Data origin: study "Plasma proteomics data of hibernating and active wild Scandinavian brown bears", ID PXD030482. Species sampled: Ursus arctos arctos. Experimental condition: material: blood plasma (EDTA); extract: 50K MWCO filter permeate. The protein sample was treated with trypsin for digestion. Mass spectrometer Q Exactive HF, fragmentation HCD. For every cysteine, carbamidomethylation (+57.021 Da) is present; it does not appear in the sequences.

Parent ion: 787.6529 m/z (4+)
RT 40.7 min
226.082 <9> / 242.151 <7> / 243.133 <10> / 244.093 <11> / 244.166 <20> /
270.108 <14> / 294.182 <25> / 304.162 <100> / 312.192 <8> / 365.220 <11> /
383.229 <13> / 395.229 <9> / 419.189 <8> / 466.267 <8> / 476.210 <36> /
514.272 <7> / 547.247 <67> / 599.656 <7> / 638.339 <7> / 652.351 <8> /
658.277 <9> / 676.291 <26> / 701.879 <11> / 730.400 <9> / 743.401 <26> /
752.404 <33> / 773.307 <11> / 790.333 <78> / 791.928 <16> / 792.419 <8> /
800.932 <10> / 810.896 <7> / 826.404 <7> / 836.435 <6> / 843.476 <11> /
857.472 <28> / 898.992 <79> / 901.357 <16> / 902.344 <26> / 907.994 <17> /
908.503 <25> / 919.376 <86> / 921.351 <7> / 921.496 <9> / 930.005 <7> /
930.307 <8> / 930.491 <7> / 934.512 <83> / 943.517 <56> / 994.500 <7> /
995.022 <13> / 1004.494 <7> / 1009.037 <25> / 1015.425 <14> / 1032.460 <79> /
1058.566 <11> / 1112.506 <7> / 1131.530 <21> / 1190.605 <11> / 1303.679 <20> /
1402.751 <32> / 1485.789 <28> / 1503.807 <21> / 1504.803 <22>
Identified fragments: {"304.162": "y2", "419.189": "y3", "476.210": "y4", "547.247": "y5", "676.291": "y6", "790.333": "y7", "919.376": "y8", "1032.460": "y9", "1131.530": "y10", "1190.605": "b10", "1303.679": "b11", "652.351": "b11 2+", "1402.751": "b12", "701.879": "b12 2+", "1503.807": "b13", "752.404": "b13 2+", "800.932": "b14 2+", "857.472": "b15 2+", "907.994": "b16 2+", "943.517": "b17 2+", "1009.037": "b18 2+", "1058.566": "b19 2+", "658.277": "y6-H2O", "773.307": "y7-NH3", "901.357": "y8-H2O", "902.344": "y8-NH3", "1015.425": "y9-NH3", "1485.789": "b13-H2O", "743.401": "b13-H2O 2+", "791.928": "b14-H2O 2+", "792.419": "b14-NH3 2+", "898.992": "b16-H2O 2+", "934.512": "b17-H2O 2+", "226.082": "int EN-H2O", "242.151": "int LQ", "243.133": "int LE", "244.093": "int EN", "294.182": "int TPL-H2O", "312.192": "int TPL", "383.229": "int PLTA", "514.272": "int PLTAM", "908.503": "b16 2+ isotope", "1504.803": "b13 isotope"}
Best match: TILQMSLEHHIVTPLTAMVIENEAGDER (prob. 99%)
PTMs: none | Error: +2.7 ppm | Matched intensity: 87% | Cleavages seen: 17 of 27